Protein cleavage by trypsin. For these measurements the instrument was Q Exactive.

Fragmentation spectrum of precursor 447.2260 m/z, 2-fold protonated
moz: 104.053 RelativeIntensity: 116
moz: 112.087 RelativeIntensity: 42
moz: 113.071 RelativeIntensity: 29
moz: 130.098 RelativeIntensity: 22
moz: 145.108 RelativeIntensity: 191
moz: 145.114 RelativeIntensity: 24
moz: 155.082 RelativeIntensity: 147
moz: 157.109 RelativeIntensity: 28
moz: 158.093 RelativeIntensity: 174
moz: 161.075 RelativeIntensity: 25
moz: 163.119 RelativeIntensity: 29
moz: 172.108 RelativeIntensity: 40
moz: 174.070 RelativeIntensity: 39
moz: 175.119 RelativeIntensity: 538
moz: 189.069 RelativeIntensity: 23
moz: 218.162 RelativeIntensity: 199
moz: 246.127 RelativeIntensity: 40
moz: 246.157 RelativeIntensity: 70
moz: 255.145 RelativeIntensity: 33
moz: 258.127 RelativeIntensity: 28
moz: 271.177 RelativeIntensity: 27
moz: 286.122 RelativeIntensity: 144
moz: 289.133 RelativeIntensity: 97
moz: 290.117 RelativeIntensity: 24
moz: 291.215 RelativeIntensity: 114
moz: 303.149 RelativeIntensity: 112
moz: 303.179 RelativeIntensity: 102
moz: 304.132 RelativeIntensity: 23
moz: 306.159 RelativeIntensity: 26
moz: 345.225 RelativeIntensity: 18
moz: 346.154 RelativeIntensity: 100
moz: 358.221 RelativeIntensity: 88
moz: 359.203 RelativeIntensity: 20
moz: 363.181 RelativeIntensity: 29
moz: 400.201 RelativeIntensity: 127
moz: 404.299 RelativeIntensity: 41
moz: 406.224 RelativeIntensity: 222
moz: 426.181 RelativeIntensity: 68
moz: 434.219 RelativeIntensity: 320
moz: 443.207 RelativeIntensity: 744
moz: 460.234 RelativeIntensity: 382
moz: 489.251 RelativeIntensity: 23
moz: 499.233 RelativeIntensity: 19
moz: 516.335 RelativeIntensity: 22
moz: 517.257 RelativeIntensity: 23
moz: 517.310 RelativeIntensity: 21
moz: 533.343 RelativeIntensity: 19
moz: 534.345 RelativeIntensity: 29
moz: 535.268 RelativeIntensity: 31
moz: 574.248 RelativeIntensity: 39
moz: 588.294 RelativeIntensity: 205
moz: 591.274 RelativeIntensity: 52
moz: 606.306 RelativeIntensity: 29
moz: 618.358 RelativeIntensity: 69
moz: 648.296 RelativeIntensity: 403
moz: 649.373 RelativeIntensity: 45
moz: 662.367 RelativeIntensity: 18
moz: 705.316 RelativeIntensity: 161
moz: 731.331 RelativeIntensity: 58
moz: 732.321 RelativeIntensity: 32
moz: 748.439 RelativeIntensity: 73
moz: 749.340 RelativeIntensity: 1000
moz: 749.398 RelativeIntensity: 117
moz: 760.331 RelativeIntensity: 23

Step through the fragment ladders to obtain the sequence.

Precursor m/z 447.2260, charge 2+, neutral mass 892.437 Da.

From a start of water plus a proton (19.018), the y ions read from the C-terminal end:
y1 175.119: +156.101 = R
y2 306.159: +131.040 = M
y3 363.181: +57.022 = G
y4 460.234: +97.053 = P
y5 591.274: +131.040 = M
y6 648.296: +57.022 = G
Gap from the last y ion to MH+: 245.15 = T with the terminal +144.10

Here is the b series, read from the N-terminus and starting from a proton (1.007):
b1 246.157: +245.150 = T with the terminal +144.10
b2 303.179: +57.022 = G
b3 434.219: +131.040 = M
b5 588.294: +154.075 = possibly G + P (order not shown)
Subtract the last b ion from the whole peptide (MH+, less water): 287.14 = possibly M + R, or T + W (order not shown)

The matched peptide is [+144.1021]-TGMPGMR, calculated mass 892.438 Da.

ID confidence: 99%
Assignments:
imm(M) 104.053
imm(R-NH3) 112.087
whole tag 145.108
internal PG 155.082
y1-H2O 157.109
y1-NH3 158.093
internal GM-CO 161.075
y1 175.119
internal GM 189.069
a1 218.162
b1 246.157
internal GMP 286.122
y2-NH3 289.133
b2 303.179
y2 306.159
y3-NH3 346.154
y3 363.181
a3 406.224
b3 434.219
y4-NH3 443.207
y4 460.234
y5-NH3 574.248
b5 588.294
y5 591.274
y6 648.296